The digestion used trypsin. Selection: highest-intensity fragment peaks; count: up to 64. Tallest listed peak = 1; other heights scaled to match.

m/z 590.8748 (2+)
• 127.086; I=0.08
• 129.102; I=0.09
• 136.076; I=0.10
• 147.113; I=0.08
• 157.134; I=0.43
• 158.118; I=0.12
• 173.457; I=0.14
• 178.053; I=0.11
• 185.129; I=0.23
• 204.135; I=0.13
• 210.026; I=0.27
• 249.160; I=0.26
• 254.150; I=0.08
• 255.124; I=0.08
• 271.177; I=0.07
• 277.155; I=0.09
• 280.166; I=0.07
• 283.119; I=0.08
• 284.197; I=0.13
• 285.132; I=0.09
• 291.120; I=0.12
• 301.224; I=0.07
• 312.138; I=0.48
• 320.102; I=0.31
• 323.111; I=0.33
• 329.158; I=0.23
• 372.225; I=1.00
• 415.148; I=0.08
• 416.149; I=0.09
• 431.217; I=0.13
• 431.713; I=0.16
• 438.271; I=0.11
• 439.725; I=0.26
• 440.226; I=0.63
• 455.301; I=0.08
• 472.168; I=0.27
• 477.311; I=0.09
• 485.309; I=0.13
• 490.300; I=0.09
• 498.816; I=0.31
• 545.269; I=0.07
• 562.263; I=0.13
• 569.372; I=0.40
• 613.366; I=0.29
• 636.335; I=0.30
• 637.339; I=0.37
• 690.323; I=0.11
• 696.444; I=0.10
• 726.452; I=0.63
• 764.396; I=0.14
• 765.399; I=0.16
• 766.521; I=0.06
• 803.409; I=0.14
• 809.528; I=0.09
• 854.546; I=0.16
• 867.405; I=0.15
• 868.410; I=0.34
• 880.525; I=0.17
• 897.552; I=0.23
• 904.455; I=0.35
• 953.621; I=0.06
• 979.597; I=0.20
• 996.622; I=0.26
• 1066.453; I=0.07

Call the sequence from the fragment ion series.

The precursor's neutral mass is 1179.735 Da, given m/z 590.8748 and charge 2+.

Here is the y series, read from the C-terminus and starting from water plus a proton (19.018):
y1 147.113: +128.095 = K
y2 204.135: +57.022 = G
y4 372.225: +168.090 = a gap that may be A + P (this step gives no order)
y5 485.309: +113.084 = L/I
y6 613.366: +128.057 = Q
y7 726.452: +113.086 = L/I
y8 897.552: +171.100 = K(+43.01)
y9 996.622: +99.070 = V
MH+ - last y ion: 184.12 = a gap that may be A + L/I (this step gives no order)

b ladder as read from the N-terminus, with a proton (1.007) as the base:
b2 185.129: +184.122 = a gap that may be A + L/I (this step gives no order)
b3 284.197: +99.068 = V
b4 455.301: +171.104 = K(+43.01)
b6 696.444: +241.143 = a gap that may be L/I + Q (this step gives no order)
b7 809.528: +113.084 = L/I

Sequence with mass gaps: (184.122 Da)VK[+43.0058]LQL(168.090 Da)GK. Read L as L or I.

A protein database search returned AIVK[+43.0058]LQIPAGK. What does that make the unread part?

AI accounts for the 184.122 gap (calc. 184.121).
PA accounts for the 168.090 gap (calc. 168.090).
The peptide's calculated mass is 1179.734 Da.

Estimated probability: 85%
Fragment matches:
ion	m/z
y1-H2O	129.102
y1	147.113
a2	157.134
b2	185.129
y2	204.135
b3	284.197
y4	372.225
b4-NH3	438.271
b4	455.301
y5	485.309
y9-NH3++	490.300
y9++	498.816
y6	613.366
b6	696.444
y7	726.452
b7	809.528
y8-NH3	880.525
y8	897.552
y9-NH3	979.597
y9	996.622